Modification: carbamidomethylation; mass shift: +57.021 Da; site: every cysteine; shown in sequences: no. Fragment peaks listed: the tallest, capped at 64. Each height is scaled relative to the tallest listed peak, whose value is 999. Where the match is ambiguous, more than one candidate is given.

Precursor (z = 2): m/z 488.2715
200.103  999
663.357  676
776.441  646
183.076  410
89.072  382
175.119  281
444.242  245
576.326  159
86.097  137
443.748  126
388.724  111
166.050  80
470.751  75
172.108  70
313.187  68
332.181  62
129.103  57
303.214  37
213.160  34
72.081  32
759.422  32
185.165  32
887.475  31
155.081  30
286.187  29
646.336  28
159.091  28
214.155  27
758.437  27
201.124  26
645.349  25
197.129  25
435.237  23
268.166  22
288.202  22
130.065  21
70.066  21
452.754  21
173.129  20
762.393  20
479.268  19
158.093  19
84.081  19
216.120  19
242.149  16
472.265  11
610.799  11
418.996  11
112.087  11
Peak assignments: 175.119 -> y(1); 303.214 -> y(2); 576.326 -> y(4); 663.357 -> y(5); 332.181 -> y(5)^2; 776.441 -> y(6); 388.724 -> y(6)^2; 452.754 -> y(7)^2; 200.103 -> b(2); 313.187 -> b(3); 158.093 -> y(1)-NH3; 286.187 -> y(2)-NH3; 472.265 -> y(3)-NH3; 645.349 -> y(5)-H2O; 646.336 -> y(5)-NH3; 758.437 -> y(6)-H2O; 759.422 -> y(6)-NH3; 887.475 -> y(7)-NH3; 443.748 -> y(7)-H2O^2; 444.242 -> y(7)-NH3^2; 183.076 -> b(2)-NH3; 172.108 -> a(2); 479.268 -> precursor-H2O^2; 173.129 -> int(IS-CO); 201.124 -> int(IS); 214.155 -> int(QI-CO); 242.149 -> int(QI); 84.081 -> imm K-NH3; 86.097 -> imm L/I; 112.087 -> imm R-NH3; 159.091 -> imm W
Proposed peptide: AQISSWKR
How sure: 0.99
Molecular formula: C43H70N14O12 | Precursor mass error: -1.3 ppm | Intensity explained: 83% | Protein match: Branched-chain-amino-acid aminotransferase (ilvE, Q0RDJ5) | Residues: 131-138 | Organism: Frankia alni | Stretches of unproven order: S5-W6

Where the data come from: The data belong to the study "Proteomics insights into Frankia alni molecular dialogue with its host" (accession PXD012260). The sample analysed here came from Frankia alni ACN14a. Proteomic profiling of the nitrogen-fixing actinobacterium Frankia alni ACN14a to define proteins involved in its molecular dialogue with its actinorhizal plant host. Recorded for this sample: strain: ACN14a. Protein cleavage by trypsin. Measurements were performed with Q Exactive as the instrument.